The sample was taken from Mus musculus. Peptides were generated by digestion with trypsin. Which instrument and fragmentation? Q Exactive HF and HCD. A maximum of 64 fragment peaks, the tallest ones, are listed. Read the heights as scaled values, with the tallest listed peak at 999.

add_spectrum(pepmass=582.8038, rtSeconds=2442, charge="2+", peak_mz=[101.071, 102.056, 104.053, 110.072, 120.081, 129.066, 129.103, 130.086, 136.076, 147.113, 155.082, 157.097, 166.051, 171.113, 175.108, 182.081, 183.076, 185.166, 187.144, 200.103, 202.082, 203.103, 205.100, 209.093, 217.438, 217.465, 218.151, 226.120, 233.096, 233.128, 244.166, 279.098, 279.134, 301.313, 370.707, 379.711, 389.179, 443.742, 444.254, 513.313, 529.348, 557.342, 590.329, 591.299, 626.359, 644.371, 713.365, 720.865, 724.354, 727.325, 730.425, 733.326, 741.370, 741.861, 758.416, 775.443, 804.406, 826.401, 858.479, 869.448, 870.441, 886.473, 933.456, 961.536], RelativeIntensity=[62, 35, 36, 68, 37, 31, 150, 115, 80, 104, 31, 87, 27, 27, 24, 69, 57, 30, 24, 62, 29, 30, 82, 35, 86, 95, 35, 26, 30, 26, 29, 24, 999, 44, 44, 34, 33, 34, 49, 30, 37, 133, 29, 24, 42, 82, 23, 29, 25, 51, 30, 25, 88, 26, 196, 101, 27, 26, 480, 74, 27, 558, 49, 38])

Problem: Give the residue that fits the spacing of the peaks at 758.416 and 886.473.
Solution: Gap: 128.057 | Match: glutamine (Q) | Residue mass: 128.059

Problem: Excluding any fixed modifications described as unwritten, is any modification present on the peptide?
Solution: Modifications to report: none.

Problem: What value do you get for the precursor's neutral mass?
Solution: 1163.593 Da, the result of (m/z minus 1.00728) times 2.

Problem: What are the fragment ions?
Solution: 101.071 (Q immonium), 136.076 (Y immonium), 182.081 (y1), 202.082 (int. SN), 226.120 (int. QP), 279.134 (y2), 370.707 (b7-H2O^2+), 379.711 (b7^2+), 389.179 (y3-H2O), 443.742 (b8^2+), 444.254 (b4), 529.348 (a5), 557.342 (b5), 626.359 (b6-H2O), 644.371 (b6), 730.425 (a7), 758.416 (b7), 858.479 (a8), 869.448 (b8-NH3), 886.473 (b8)

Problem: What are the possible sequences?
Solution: SRVTLSNQPY
Probability: 99%